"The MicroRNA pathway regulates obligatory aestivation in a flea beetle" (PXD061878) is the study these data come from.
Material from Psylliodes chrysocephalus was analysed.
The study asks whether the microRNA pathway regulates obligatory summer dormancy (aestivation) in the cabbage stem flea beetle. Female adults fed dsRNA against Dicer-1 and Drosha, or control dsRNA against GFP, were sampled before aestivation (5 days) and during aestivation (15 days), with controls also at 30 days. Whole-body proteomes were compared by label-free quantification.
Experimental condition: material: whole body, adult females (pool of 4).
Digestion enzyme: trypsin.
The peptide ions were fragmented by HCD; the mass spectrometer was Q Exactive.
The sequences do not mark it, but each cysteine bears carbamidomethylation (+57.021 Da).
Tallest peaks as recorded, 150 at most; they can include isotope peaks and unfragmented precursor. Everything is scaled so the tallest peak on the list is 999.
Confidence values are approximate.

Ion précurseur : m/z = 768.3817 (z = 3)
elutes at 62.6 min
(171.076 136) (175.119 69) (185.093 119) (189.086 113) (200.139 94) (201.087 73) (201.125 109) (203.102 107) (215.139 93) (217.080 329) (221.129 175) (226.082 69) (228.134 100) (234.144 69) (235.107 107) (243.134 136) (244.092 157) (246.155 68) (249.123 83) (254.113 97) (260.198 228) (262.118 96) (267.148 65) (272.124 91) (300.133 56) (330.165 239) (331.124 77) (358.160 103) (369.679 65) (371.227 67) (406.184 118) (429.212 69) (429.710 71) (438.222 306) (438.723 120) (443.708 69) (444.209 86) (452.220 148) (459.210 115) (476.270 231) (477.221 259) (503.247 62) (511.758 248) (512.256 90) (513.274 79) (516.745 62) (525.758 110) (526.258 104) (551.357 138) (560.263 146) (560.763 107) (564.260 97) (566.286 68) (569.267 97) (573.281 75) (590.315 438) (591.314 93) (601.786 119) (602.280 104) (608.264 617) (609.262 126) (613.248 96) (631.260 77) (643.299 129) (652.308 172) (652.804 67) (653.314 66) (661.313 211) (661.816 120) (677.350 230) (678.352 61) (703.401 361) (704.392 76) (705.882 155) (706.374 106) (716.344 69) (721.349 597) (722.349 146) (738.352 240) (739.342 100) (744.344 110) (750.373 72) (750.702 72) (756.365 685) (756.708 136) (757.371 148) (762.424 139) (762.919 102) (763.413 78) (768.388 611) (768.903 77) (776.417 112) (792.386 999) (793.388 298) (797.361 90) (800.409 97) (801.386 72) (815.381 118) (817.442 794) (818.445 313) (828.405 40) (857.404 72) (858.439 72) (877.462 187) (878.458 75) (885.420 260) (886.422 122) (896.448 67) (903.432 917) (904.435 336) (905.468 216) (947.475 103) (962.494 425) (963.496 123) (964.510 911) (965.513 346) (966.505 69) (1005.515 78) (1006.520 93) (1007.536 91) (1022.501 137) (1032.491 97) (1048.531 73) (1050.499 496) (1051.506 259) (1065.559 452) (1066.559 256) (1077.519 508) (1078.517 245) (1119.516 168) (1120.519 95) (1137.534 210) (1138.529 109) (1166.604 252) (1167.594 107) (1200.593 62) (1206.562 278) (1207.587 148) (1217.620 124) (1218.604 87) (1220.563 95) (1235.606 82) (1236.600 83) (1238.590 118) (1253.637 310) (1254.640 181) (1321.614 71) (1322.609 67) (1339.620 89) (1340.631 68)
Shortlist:
* ENLRQDFFSTTFNLNSEIK, 0.99
PTMs: none; Formula: C102H155N27O34; Calculated monoisotopic mass: 2302.1230 Da; Mass error: +0.1 ppm; Share of listed intensity explained: 55%; Bond coverage: 13 of 18; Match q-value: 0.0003; Protein match: Apolipophorin (PSYICH_LOCUS3168, A0A9P0CET2); Measured neutral mass: 2302.123 Da; Order not fixed by the main ion series: E1-N2, L3-R4, Q5-D6, S16-E17, I18-K19
Matched peaks: 171.076 (internal ST-H2O), 185.093 (internal TT-H2O), 189.086 (internal ST), 200.139 (internal NL-CO), 203.102 (internal TT), 215.139 (internal EI-CO), 217.080 (internal SE), 221.129 (internal TF-CO), 226.082 (b2-H2O), 228.134 (internal NL), 235.107 (internal FS), 243.134 (internal EI), 244.092 (b2), 249.123 (internal TF), 260.198 (y2), 262.118 (internal FN), 330.165 (internal SEI), 331.124 (internal NSE), 369.679 (b6-H2O++), 371.227 (y3-H2O), 429.212 (internal NLNS), 443.708 (b7-NH3++), 444.209 (internal LNSE), 452.220 (b7++), 476.270 (y4), 513.274 (b4), 516.745 (b8-H2O++), 525.758 (b8++), 526.258 (b8++ iso1), 560.263 (b9-H2O++), 560.763 (b9-H2O++ iso1), 569.267 (b9++), 573.281 (y5-NH3), 590.315 (y5), 591.314 (y5 iso1), 661.313 (b11-H2O++), 661.816 (b11-H2O++ iso1), 703.401 (y6), 738.352 (b6-H2O), 739.342 (b6-NH3), 756.365 (b6), 757.371 (b6 iso1), 800.409 (y7-NH3), 817.442 (y7), 818.445 (y7 iso1), 857.404 (b14++), 885.420 (b7-H2O), 886.422 (b7-H2O iso1), 903.432 (b7), 904.435 (b7 iso1), 947.475 (y8-NH3), 964.510 (y8), 965.513 (y8 iso1), 1022.501 (a8), 1032.491 (b8-H2O), 1048.531 (y9-NH3), 1050.499 (b8), 1051.506 (b8 iso1), 1065.559 (y9), 1066.559 (y9 iso1), 1119.516 (b9-H2O), 1120.519 (b9-H2O iso1), 1137.534 (b9), 1138.529 (b9 iso1), 1166.604 (y10), 1220.563 (b10-H2O), 1236.600 (y11-NH3), 1238.590 (b10), 1253.637 (y11), 1254.640 (y11 iso1), 1321.614 (b11-H2O), 1322.609 (b11-H2O iso1), 1339.620 (b11), 1340.631 (b11 iso1)